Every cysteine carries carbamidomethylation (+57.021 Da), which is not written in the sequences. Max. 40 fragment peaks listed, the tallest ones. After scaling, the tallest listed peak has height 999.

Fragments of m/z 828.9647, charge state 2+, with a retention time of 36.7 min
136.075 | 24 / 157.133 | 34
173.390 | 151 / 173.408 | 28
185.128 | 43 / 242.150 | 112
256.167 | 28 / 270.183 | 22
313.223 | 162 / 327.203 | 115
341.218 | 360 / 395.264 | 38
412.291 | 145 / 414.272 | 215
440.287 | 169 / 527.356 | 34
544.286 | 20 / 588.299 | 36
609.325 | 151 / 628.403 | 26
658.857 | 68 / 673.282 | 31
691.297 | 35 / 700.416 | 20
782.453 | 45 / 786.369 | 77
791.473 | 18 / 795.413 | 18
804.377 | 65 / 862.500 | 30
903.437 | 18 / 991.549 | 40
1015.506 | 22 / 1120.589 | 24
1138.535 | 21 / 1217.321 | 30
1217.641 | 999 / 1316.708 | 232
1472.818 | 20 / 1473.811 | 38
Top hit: ALGVVPEEAYTIPLGK (confidence 0.99)
Modified residues: none | Elemental formula: C77H125N17O23 | Precursor error: +0.9 ppm | From protein: Acetoin:2,6-dichlorophenolindophenol oxidoreductase subunit beta (acoB, A0A0D8FYN8) | Position in protein: 200-215 | Protein's organism: Ferrimicrobium acidiphilum | Neutral mass: 1655.915 Da
What each peak is:
136.075 → imm Y
157.133 → a2
185.128 → b2
242.150 → b3
256.167 → int GVV
270.183 → int LGV
313.223 → a4
341.218 → b4
412.291 → a5
414.272 → y4
440.287 → b5
527.356 → y5
609.325 → y11(2+)
628.403 → y6
658.857 → y12(2+)
691.297 → int PEEAYT
791.473 → y7
862.500 → y8
991.549 → y9
1120.589 → y10
1217.641 → y11
1316.708 → y12

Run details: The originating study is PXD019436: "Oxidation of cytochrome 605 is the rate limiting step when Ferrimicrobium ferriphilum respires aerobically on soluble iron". Organism: Ferrimicrobium acidiphilum DSM 19497. Conditions of this sample: run type: fraction series; strain: DSM 19497; material: cells; fraction: basic reverse phase fraction 11. Cleavage enzyme: trypsin. Acquisition details: instrument Orbitrap Fusion, fragmentation HCD.